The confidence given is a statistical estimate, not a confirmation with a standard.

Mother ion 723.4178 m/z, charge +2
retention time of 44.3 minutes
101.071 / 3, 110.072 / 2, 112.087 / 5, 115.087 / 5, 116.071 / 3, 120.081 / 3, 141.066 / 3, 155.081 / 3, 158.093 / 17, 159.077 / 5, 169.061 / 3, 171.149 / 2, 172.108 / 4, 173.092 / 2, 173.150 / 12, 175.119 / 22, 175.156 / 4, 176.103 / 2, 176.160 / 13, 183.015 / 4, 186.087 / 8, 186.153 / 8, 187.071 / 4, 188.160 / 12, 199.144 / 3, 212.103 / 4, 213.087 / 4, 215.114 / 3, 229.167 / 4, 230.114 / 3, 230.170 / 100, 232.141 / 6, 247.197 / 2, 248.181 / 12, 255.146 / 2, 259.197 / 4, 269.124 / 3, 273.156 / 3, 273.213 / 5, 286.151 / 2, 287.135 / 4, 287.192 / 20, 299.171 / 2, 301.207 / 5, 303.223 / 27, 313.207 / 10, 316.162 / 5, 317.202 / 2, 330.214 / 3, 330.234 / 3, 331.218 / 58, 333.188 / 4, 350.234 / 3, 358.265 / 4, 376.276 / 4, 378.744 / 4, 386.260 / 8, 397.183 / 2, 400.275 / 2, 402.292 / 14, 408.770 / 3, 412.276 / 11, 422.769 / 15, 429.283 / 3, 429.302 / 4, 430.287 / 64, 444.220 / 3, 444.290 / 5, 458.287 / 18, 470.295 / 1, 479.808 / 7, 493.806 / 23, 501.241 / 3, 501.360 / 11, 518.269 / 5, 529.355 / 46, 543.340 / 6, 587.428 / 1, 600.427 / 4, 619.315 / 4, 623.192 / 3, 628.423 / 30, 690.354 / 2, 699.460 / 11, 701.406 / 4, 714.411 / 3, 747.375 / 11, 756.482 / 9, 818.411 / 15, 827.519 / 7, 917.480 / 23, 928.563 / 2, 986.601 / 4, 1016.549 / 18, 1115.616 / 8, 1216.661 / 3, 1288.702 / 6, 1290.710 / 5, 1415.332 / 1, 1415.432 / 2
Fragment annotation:
y1 +R	175.119
y2 +G	232.141
y3 +T	333.188
y5 +GQ	518.269
y6 +T	619.315
y7 +A	690.354
y8 +G	747.375
y9 +A	818.411
y10 +V	917.480
y11 +V	1016.549
y12 +V	1115.616
b1 +[+229.1629]-T	331.218
b2 +V	430.287
b3 +V	529.355
b4 +V	628.423
b5 +A	699.460
b6 +G	756.482
b7 +A	827.519
b8 +T	928.563
y1-NH3	158.093
y2-NH3	215.114
y3-NH3	316.162
y4-NH3	444.220
y5-NH3	501.241
b2-H2O	412.276
a1	303.223
a2	402.292
a3	501.360
a4	600.427
parent-H2O++	714.411
int. TG-H2O	141.066
int. AT-H2O	155.081
int. TG	159.077
int. VV-CO	171.149
int. AT	173.092
int. GQ	186.087
int. VV	199.144
int. QT-H2O	212.103
int. QT	230.114
int. TGQ-H2O	269.124
int. TGQ	287.135
int. VAGA	299.171
imm. Q	101.071
imm. R-NH3	112.087
cleaved tag	230.170
Suggested sequence: [+229.1629]-TVVVAGATGQTGR
Est. probability: 99%
Calculated mass: 1444.8201 Da
Bonds covered: 11 of 12
Precursor neutral mass: 1444.821 Da

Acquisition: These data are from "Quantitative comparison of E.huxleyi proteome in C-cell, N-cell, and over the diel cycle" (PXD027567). Sample source (organism): Emiliania huxleyi. Enzymatic digestion was performed using trypsin. Acquisition details: instrument Q Exactive HF, fragmentation HCD.